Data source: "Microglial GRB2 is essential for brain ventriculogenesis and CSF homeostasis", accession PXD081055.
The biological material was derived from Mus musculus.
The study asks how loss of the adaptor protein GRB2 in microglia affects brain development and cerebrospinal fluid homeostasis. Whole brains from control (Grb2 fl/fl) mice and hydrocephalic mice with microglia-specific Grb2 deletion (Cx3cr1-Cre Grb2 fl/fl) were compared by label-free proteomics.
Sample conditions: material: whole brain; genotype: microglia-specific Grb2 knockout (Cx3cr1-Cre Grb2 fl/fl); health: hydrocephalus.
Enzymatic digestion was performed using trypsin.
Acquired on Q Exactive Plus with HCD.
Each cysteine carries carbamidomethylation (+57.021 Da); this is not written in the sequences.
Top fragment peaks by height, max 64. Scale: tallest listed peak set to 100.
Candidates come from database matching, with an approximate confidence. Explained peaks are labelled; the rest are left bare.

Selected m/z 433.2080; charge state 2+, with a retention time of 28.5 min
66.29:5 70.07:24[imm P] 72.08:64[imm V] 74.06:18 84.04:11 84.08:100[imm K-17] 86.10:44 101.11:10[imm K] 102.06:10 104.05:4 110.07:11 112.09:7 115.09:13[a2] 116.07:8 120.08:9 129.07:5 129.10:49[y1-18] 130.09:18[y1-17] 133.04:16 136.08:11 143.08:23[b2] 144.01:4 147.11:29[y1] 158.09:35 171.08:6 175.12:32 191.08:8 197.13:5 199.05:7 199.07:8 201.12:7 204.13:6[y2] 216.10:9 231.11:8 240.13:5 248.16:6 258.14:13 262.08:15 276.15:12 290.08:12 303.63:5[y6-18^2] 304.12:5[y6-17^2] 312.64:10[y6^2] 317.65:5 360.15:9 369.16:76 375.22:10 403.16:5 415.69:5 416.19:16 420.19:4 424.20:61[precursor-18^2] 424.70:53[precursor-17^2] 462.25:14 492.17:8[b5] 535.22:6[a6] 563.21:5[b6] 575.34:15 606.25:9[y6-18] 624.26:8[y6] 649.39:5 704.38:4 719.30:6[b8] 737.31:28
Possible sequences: {"AAVPDAVGK and a calcium ion in place of two protons (+37.947 Da), position not fixed by the fragments": "strong, 90%"}
Measured neutral mass: 864.401 Da